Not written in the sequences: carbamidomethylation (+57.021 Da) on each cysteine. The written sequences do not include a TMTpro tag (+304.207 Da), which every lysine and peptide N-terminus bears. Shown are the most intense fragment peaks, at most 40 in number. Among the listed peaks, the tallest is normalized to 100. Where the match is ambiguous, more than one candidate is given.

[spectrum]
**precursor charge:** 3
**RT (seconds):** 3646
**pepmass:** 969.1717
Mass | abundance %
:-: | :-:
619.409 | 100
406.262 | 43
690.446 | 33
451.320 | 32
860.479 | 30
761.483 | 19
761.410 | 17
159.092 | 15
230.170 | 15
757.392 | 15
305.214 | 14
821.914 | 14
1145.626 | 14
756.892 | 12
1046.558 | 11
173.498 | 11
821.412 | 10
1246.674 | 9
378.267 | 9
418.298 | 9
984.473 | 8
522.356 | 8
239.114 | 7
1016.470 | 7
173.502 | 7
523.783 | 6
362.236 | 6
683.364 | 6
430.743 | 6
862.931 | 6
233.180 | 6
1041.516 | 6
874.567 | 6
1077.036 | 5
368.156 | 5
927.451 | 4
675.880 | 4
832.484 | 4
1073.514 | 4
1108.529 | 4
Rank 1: TPSGNVWVTHEEM[+15.9949]ENLAAPAK
Confidence: 0.99
Modified residues: oxidation on M13
Elemental formula: C115[13C]14H203N29[15N]4O40S
Theoretical neutral mass: 2904.4937 Da
Error: -0.1 ppm
Backbone bonds with an ion: 14 of 20
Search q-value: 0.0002
Source protein: PTPRF interacting protein alpha 2 (Ppfia2, A0A8I6AM56)
Observed mass: 2904.493 Da
Order taken from the database: P2-N5, H10-E11, M13-N15
Marked peaks: 159.092 is imm. W, 239.114 is internal TH, 305.214 is whole tag, 368.156 is internal THE, 378.267 is a(1), 406.262 is b(1), 451.320 is y(1), 522.356 is y(2), 619.409 is y(3), 683.364 is b(10)-H2O^2, 690.446 is y(4), 756.892 is b(11)^2, 757.392 is b(11)^2 M+1, 761.410 is b(5), 761.483 is y(5), 821.412 is b(12)^2, 821.914 is y(12)-NH3^2, 832.484 is a(6), 860.479 is b(6), 874.567 is y(6), 1016.470 is b(15)^2, 1046.558 is b(7), 1108.529 is b(17)^2, 1145.626 is b(8), 1246.674 is b(9)

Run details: The sample analysed here came from Rattus norvegicus. Conditions of this sample: material: whole brain. Protease for the digest: trypsin. How were the spectra acquired? On Orbitrap Fusion, using HCD.